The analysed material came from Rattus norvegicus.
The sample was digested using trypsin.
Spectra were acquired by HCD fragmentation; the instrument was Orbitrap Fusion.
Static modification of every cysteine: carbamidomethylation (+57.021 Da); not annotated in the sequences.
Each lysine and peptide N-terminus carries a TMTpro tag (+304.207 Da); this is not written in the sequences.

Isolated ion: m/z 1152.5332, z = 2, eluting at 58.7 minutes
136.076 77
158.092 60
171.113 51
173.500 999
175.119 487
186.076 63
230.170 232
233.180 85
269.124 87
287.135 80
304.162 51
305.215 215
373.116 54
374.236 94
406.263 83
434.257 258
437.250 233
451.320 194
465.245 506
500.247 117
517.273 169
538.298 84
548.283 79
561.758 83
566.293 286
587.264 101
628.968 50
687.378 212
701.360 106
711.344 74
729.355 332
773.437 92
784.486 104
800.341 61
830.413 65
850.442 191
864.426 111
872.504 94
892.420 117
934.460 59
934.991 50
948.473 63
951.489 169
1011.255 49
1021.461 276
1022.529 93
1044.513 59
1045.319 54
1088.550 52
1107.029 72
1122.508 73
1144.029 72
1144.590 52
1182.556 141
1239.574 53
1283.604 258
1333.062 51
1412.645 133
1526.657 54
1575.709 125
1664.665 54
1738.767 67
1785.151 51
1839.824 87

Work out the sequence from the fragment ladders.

For precursor m/z 1152.5332 and charge 2+: neutral mass 2303.052 Da.

y ions: C-terminus first, starting mass water plus a proton (19.018):
y1 175.119: +156.101 = R
y2 304.162: +129.043 = E
y4 517.273: +213.111 = a gap that may be G + R, or N + V (this step gives no order)
y6 687.378: +170.105 = a gap that may be A + V, or G + L/I (this step gives no order)
y7 850.442: +163.064 = Y
y8 951.489: +101.047 = T
y9 1022.529: +71.040 = A
y10 1182.556: +160.027 = C(+57.02)
y11 1283.604: +101.048 = T
y12 1412.645: +129.041 = E
y13 1575.709: +163.064 = Y
y14 1738.767: +163.058 = Y
y15 1839.824: +101.057 = T
Interval from the last y ion to the full peptide (MH+): 464.24 = C(+57.02) with the terminal +304.21

The b series goes from the N-terminus, and its starting value is a proton (1.007):
b1 465.245: +464.238 = C(+57.02) with the terminal +304.21
b2 566.293: +101.048 = T
b3 729.355: +163.062 = Y
b4 892.420: +163.065 = Y
b5 1021.461: +129.041 = E
b6 1122.508: +101.047 = T

Reading, N- to C-terminus: CTYYETCATY[170.105 Da][213.111 Da]ER (unresolved stretches are given as masses).

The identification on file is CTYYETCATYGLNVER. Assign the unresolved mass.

GL weighs 170.106, for the gap of 170.105.
NV weighs 213.111, for the gap of 213.111.
Its calculated mass is 2303.052 Da, and the precursor gives 2303.052.

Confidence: 99%
Matched peaks: b1 = 465.245; y1 = 175.119; b3 = 729.355; b2 = 566.293; b5 = 1021.461; y11 = 1283.604; a1 = 437.250; whole tag = 305.215; y6 = 687.378; y7 = 850.442; y4 = 517.273; y8 = 951.489; y10 = 1182.556; y12 = 1412.645; y13 = 1575.709; y4-17 = 500.247; b4 = 892.420; a4 = 864.426; a3 = 701.360; y9 = 1022.529; y15 = 1839.824; a2 = 538.298; y2-17 = 287.135; b2-18 = 548.283; immonium Y = 136.076; b3-18 = 711.344; b6 = 1122.508; precursor-17^2 = 1144.029; y14 = 1738.767; y1-17 = 158.092; y8-17 = 934.460; y2 = 304.162; int(GL) = 171.113